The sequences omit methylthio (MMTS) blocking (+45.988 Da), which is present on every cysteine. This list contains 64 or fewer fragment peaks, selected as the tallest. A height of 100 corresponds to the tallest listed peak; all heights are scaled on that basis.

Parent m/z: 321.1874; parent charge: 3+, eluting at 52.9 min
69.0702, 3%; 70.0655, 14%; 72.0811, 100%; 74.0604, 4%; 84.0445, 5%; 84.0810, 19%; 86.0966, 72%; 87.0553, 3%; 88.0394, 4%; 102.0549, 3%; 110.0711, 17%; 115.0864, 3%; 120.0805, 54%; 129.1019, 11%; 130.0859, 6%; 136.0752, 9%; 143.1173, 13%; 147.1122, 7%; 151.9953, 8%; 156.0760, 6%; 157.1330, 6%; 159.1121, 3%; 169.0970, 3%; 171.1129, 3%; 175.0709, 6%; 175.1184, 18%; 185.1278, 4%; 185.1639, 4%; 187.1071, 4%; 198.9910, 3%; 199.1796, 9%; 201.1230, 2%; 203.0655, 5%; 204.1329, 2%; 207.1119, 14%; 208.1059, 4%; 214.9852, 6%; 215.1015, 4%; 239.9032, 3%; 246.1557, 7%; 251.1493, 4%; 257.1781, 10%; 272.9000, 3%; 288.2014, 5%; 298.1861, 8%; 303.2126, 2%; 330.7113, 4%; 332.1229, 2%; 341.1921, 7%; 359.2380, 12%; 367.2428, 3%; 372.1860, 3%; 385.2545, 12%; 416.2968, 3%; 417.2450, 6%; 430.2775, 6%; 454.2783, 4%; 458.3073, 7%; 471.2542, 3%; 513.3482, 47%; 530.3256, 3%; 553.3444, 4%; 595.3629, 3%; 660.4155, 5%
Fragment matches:
imm(P) 70.0655
imm(V) 72.0811
y1++ 74.0604
imm(K-NH3) 84.0810
imm(L/I) 86.0966
imm(D) 88.0394
imm(F) 120.0805
y1-H2O 129.1019
y1-NH3 130.0859
y1 147.1122
int DS-CO 175.0709
a2 187.1071
int DS 203.0655
b2 215.1015
y4++ 257.1781
y2 303.2126
y5++ 330.7113
int PLR 367.2428
y3 416.2968
y4 513.3482
y5 660.4155
Best hit: VDSFPLRK
Probability: 0.99
Other candidates: nothing close
Mods: none
Calculated mass: 960.5393 Da
Precursor mass error: +1.1 ppm
Share of listed intensity explained: 60%
Protein: S-adenosyl-L-methionine-dependent tRNA 4-demethylwyosine synthase (TYW1, Q08960)
Residues: 291-298

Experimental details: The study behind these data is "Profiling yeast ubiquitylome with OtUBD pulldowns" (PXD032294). This one is from Saccharomyces cerevisiae. Sample conditions: material: whole cell lysate, affinity pulldown eluate; medium: YPD; time: mid-exponential phase. Digest: trypsin. Instrument | Q Exactive.